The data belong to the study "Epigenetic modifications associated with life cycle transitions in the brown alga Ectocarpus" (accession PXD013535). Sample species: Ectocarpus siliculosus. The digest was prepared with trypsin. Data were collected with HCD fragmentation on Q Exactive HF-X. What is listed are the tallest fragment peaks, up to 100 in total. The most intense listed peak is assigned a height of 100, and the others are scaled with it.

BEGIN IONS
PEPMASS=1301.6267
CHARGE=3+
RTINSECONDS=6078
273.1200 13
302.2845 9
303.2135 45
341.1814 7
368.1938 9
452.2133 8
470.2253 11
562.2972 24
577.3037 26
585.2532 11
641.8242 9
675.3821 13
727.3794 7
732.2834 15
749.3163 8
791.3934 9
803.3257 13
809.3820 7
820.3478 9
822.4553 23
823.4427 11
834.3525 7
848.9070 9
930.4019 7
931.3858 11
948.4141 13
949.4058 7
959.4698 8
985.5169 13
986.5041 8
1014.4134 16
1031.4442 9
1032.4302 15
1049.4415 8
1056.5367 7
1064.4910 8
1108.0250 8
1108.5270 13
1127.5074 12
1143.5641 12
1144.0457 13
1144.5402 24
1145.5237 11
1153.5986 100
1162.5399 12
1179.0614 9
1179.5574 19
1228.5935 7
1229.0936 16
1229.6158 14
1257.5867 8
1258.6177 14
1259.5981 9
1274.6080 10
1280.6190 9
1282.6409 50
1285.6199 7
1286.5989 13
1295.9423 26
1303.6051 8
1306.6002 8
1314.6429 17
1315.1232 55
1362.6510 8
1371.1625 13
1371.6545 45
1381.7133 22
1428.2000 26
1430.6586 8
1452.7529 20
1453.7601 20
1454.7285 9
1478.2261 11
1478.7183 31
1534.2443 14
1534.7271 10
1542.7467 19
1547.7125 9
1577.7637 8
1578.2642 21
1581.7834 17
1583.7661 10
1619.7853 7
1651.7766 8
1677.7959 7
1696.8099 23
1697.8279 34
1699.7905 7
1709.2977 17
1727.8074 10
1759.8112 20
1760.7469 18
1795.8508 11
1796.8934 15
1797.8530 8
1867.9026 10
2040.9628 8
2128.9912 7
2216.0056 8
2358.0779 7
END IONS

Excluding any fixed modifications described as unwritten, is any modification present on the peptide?
Reportable modification: yes; oxidation on M7.

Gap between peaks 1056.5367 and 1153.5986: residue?
The separation is 97.0619, consistent with proline (P) at residue mass 97.0528.

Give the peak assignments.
[(303.21, "y2"), (562.30, "y5"), (675.38, "y6"), (822.46, "y7"), (985.52, "y8"), (1056.54, "y9"), (1153.60, "y10"), (577.30, "y10(2+)"), (1282.64, "y11"), (641.82, "y11(2+)"), (1381.71, "y12"), (1452.75, "y13"), (1581.78, "y14"), (791.39, "y14(2+)"), (1696.81, "y15"), (848.91, "y15(2+)"), (1795.85, "y16"), (2040.96, "y19"), (1108.03, "y21(2+)"), (1143.56, "y22(2+)"), (1179.06, "y23(2+)"), (1228.59, "y24(2+)"), (1314.64, "y26(2+)"), (1371.16, "y27(2+)"), (1478.23, "y29(2+)"), (1577.76, "y31(2+)"), (273.12, "b3"), (749.32, "b7"), (820.35, "b8"), (948.41, "b9"), (1049.44, "b10"), (1162.54, "b11"), (1362.65, "y27-NH3(2+)"), (1699.79, "y33-H2O(2+)"), (368.19, "b4-H2O"), (470.23, "b5-NH3"), (585.25, "b6-NH3"), (732.28, "b7-NH3"), (803.33, "b8-NH3"), (930.40, "b9-H2O"), (931.39, "b9-NH3"), (1031.44, "b10-H2O"), (1032.43, "b10-NH3"), (1144.54, "b11-H2O"), (1145.52, "b11-NH3"), (1258.62, "b12-NH3"), (1430.66, "b14-NH3"), (1295.94, "precursor-NH3(3+)"), (1108.53, "y21(2+) 13C"), (1179.56, "y23(2+) 13C"), (1229.09, "y24(2+) 13C"), (1453.76, "y13 13C"), (1478.72, "y29(2+) 13C"), (1578.26, "y31(2+) 13C")]

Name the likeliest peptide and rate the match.
QGSLTDM[Oxidation]AQTLLGDVAASSSSAVDEAVEPAYFLGSDKR
Match probability: 99%
Other possibilities: none found